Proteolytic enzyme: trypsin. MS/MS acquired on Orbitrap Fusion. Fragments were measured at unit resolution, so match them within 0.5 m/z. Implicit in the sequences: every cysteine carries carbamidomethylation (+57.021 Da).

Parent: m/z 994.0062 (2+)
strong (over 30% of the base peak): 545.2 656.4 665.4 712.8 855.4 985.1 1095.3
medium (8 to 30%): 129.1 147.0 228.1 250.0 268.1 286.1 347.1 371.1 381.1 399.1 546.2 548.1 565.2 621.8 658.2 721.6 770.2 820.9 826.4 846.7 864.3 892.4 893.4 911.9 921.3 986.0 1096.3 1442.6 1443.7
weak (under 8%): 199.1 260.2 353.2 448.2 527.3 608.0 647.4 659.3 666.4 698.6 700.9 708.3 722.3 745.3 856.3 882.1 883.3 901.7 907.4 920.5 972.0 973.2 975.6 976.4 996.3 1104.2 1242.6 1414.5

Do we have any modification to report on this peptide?
No, there is none to report.

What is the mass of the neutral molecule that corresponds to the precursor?
(m/z − 1.00728) × 2 = 1985.998 Da.

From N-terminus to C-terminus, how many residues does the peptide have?
Residues: 18.

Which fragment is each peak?
147.0,y(1)
260.2,y(2)
448.2,y(4)
545.2,y(5)
658.2,y(6)
745.3,y(7)
892.4,y(8)
228.1,b(2)
565.2,b(5)
826.4,b(7)
883.3,b(8)
1095.3,b(10)
1242.6,b(11)
621.8,b(11)++
665.4,b(12)++
1442.6,b(13)
770.2,b(14)++
820.9,b(15)++
864.3,b(16)++
527.3,y(5)-H2O
656.4,b(12)-H2O++
712.8,b(13)-H2O++
1414.5,a(13)
129.1,a(1) or y(1)-H2O
347.1,y(3) or b(3)-H2O
548.1,b(5)-NH3 or b(10)++
855.4,a(8) or b(16)-H2O++
985.1,parent-H2O++
546.2,y(5) M+1
659.3,y(6) M+1
893.4,y(8) M+1
1096.3,b(10) M+1
1443.7,b(13) M+1

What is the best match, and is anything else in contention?
RAHSITCGPDFSLPTSIK [0.99]

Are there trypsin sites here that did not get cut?
Total missed: 1 (after R1).

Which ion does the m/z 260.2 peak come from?
The peak at m/z 260.2 comes from y(2), that is, the last 2 residues (IK), charge 1+.